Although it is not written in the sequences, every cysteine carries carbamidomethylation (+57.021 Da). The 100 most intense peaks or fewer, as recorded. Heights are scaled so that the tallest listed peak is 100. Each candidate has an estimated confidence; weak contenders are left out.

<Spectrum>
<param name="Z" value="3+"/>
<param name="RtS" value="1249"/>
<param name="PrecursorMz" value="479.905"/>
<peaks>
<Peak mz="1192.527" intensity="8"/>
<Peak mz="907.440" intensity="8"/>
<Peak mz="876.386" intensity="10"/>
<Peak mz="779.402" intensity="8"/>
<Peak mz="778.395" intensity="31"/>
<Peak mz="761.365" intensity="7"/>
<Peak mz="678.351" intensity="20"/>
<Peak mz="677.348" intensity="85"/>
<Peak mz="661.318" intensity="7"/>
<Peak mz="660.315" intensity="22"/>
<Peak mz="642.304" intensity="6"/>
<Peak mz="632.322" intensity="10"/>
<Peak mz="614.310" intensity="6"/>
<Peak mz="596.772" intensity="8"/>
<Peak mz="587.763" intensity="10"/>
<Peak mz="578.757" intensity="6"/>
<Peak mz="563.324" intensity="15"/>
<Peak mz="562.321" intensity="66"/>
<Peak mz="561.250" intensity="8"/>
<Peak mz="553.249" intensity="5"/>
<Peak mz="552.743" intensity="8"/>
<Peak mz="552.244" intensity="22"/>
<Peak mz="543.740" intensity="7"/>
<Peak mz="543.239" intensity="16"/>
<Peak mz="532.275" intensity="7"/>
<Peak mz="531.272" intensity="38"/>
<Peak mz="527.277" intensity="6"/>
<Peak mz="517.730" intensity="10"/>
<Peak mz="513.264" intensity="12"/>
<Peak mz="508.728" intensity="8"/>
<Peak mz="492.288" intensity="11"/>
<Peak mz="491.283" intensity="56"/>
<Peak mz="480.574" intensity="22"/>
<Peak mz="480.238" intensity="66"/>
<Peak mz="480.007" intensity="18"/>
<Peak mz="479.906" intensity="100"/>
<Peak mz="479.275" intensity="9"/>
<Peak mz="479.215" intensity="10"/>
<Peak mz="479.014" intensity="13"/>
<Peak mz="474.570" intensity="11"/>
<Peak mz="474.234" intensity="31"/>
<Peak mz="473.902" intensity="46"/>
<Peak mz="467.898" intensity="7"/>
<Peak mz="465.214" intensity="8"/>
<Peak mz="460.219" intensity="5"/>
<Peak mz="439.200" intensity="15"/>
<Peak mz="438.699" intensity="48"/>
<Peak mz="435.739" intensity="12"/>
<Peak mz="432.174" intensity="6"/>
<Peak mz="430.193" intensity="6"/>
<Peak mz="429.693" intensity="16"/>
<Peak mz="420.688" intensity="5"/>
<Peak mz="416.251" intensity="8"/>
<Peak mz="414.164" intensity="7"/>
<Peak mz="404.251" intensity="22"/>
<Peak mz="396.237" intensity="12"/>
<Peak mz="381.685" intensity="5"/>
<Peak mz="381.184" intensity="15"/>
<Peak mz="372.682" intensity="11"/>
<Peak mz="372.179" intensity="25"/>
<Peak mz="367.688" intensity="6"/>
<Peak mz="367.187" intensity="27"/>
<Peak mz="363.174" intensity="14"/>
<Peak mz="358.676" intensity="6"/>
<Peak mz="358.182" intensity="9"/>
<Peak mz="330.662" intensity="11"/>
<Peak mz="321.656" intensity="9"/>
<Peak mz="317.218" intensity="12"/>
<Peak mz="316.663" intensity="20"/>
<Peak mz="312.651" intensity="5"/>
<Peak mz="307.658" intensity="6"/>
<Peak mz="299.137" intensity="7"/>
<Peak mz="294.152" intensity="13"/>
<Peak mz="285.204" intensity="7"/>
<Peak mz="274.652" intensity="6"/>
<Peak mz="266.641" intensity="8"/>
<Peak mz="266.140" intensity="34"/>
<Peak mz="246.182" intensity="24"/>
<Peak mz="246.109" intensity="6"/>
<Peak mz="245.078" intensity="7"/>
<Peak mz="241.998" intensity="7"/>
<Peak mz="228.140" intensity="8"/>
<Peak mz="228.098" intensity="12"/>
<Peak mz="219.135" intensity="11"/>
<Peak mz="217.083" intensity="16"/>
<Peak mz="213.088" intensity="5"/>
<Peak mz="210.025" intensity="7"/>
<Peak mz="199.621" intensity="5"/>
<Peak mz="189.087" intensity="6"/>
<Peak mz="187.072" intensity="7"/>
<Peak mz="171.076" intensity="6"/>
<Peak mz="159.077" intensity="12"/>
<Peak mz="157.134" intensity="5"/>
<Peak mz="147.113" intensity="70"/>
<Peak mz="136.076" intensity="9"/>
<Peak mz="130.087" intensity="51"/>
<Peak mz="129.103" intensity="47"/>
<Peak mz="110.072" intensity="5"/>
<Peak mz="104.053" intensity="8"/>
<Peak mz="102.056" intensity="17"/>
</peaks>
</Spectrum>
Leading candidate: RKMDETDASSAVK (very high, 99%)
Mods: none
Monoisotopic mass: 1436.6929 Da
Explained intensity: 80%
Protein: TAR DNA-binding protein 43 (Tardbp, Q921F2)
Position in protein: 83-95
Protein's organism: Mus musculus
Ion assignments: 479.906: parent+++ | 677.348: y7 | 147.113: y1 | 480.238: parent+++ isotope | 562.321: y6 | 491.283: y5 | 130.087: y1-NH3 | 438.699: b7++ | 129.103: y1-H2O | 473.902: parent-H2O+++ | 531.272: b4 | 266.140: b4++ | 778.395: y8 | 474.234: parent-H2O+++ isotope | 372.179: b6-H2O++ | 246.182: y2 | 480.574: parent+++ 2nd isotope | 660.315: b5 | 404.251: y4 | 552.244: b10-H2O++ | 678.351: y7 isotope | 102.056: imm(E) | 217.083: int TD | 429.693: b7-H2O++ | 381.184: b6++ | 563.324: y6 isotope | 439.200: b7++ isotope | 159.077: int AS | 228.098: int ASS-H2O | 513.264: b4-H2O | 317.218: y3 | 474.570: parent-H2O+++ 2nd isotope | 372.682: b6-H2O++ isotope | 330.662: b5++ | 492.288: y5 isotope | 876.386: b7 | 587.763: b11-H2O++ | 632.322: a5 | 517.730: b9++ | 321.656: b5-H2O++ | 561.250: b10++ | 907.440: y9 | 1192.527: b11 | 465.214: b8-H2O++ | 779.402: y8 isotope | 104.053: imm(M) | 508.728: b9-H2O++ | 552.743: b10-H2O++ isotope | 596.772: b11++ | 266.641: b4++ isotope | 661.318: b5 isotope | 532.275: b4 isotope | 187.072: int DA | 761.365: b6 | 285.204: b2 | 245.078: int DE | 430.193: b7-H2O++ isotope | 189.087: int TD-CO | 642.304: b5-H2O | 246.109: int ASS | 199.621: b3-H2O++ | 553.249: b10-H2O++ 2nd isotope | 381.685: b6++ isotope

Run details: The sample was sourced from Mus musculus. Conditions of this sample: material: primary hepatocytes; genotype: liver-specific Cluh knockout. Proteolysis: trypsin. How were the spectra acquired? On Q Exactive, using HCD.